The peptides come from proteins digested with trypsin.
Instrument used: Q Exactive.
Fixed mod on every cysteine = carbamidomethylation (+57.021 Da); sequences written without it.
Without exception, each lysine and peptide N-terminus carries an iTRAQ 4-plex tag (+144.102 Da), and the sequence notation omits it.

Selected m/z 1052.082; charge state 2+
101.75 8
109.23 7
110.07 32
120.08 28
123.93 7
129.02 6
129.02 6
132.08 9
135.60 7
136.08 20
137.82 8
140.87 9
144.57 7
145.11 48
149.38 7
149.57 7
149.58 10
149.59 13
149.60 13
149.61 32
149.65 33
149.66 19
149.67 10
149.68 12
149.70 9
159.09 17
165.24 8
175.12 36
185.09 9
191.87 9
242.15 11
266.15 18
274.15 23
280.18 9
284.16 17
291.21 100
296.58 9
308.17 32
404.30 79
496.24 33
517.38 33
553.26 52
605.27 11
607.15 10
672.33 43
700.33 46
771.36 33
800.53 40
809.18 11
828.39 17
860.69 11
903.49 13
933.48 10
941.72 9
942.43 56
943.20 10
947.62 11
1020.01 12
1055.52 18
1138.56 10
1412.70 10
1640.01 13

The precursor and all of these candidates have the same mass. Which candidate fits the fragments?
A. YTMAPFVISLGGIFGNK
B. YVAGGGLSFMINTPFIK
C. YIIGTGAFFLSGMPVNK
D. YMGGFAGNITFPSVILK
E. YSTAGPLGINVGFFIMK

Option D: YMGGFAGNITFPSVILK.

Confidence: 99%
Matched peaks:
| m/z | ion |
|---|---|
| 120.08 | imm(F) |
| 136.08 | imm(Y) |
| 145.11 | whole tag |
| 185.09 | int. PS |
| 266.15 | int. PSV-H2O |
| 280.18 | a1 |
| 284.16 | int. PSV |
| 291.21 | y1 |
| 308.17 | b1 |
| 404.30 | y2 |
| 496.24 | b3 |
| 517.38 | y3 |
| 553.26 | b4 |
| 672.33 | a5 |
| 700.33 | b5 |
| 771.36 | b6 |
| 800.53 | y6 |
| 828.39 | b7 |
| 942.43 | b8 |
| 1055.52 | b9 |
| 1138.56 | b10-H2O |